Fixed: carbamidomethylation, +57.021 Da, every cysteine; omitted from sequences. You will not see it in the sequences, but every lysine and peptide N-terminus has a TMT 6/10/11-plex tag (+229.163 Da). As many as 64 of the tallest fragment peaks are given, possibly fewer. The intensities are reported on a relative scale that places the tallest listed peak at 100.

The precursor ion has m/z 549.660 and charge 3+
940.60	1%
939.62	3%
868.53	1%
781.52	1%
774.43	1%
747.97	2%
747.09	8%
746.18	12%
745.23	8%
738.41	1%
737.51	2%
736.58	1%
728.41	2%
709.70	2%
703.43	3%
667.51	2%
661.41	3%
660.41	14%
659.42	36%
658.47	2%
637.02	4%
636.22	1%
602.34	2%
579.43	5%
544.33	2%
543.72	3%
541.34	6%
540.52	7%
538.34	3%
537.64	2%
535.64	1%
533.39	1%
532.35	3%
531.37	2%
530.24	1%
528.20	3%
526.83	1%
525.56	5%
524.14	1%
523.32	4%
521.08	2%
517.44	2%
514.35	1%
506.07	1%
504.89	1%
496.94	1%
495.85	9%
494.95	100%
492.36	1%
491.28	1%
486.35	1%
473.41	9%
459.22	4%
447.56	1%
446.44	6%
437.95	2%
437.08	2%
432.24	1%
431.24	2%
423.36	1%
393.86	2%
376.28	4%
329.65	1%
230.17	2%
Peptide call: KAQSN(deam)GPEK, 90%
Mods: deamidation on N5; Formula: C63[13C]12H126N15[15N]3O22; Calculated monoisotopic mass: 1645.9608 Da; Backbone bonds with an ion: 5 of 8; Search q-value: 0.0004; Stretches of unproven order: K1-A2, S4-N5, P7-E8
Labelled peaks: 376.28 [y1], 602.34 [y3], 659.42 [y4], 431.24 [y6++], 658.47 [b2], 494.95 [b5++], 523.32 [b6++], 660.41 [y4 13C]

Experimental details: Sample source (organism): Homo sapiens. Digestion enzyme: trypsin. Instrument and fragmentation method: Orbitrap Fusion, CID. Fragment m/z values are accurate only to about 0.5.